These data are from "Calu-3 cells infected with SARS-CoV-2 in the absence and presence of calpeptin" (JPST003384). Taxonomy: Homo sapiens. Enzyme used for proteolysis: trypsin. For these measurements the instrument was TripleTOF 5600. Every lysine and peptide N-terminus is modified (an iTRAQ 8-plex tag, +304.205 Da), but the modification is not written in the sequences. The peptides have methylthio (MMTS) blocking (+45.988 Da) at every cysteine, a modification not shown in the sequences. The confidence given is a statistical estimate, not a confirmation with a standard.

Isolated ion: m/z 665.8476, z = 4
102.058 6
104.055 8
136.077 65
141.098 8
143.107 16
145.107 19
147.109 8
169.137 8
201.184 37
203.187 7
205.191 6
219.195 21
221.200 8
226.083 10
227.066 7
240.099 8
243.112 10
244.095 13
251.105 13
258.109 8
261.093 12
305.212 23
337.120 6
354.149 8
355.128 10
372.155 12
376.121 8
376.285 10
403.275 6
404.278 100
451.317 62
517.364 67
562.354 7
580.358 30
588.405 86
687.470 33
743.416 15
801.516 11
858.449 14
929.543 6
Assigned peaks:
451.317	y1
580.358	y2
743.416	y3
858.449	y4
404.278	b1
517.364	b2
588.405	b3
687.470	b4
801.516	b5
562.354	y2-H2O
376.285	a1
240.099	internal QE-H2O
258.109	internal QE
104.055	Imm-M
136.077	Imm-Y
305.212	tag ion
Possible sequences: {"VLAVNQENEQLMEDYEK": "99%"}
PTMs: only the fixed ones
Elemental formula: C101[13C]14H186N28[15N]2O39S
Calculated monoisotopic mass: 2659.3625 Da
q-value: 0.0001
Species: Homo sapiens
Residues whose order the peaks leave open: Q6-E13